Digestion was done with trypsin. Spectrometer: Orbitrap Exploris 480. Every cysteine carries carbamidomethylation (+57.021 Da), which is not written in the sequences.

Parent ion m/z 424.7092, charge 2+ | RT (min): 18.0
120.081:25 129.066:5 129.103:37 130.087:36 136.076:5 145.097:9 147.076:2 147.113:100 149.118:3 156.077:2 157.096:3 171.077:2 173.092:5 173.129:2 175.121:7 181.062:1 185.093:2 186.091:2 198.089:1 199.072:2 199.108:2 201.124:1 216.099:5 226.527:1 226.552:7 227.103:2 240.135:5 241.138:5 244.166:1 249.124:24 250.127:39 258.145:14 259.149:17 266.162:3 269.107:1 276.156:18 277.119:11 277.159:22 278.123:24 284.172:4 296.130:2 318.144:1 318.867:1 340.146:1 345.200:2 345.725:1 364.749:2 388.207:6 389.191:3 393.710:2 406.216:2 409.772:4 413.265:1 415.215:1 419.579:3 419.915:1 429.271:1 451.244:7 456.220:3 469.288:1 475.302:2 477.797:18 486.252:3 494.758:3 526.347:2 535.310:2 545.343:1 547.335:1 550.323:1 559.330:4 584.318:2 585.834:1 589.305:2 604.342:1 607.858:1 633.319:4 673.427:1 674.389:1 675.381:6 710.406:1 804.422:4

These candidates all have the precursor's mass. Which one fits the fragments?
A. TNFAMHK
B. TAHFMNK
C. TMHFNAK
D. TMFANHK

Pick A, TNFAMHK.

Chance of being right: 0.98
Peak assignments:
120.081	imm. F
129.103	y1-H2O+
130.087	y1-NH3+
147.113	y1+
198.089	b2-H2O+
199.072	b2-NH3+
216.099	b2+
266.162	y2-H2O+
284.172	y2+
340.146	internal AMH
415.215	y3+
486.252	y4+
633.319	y5+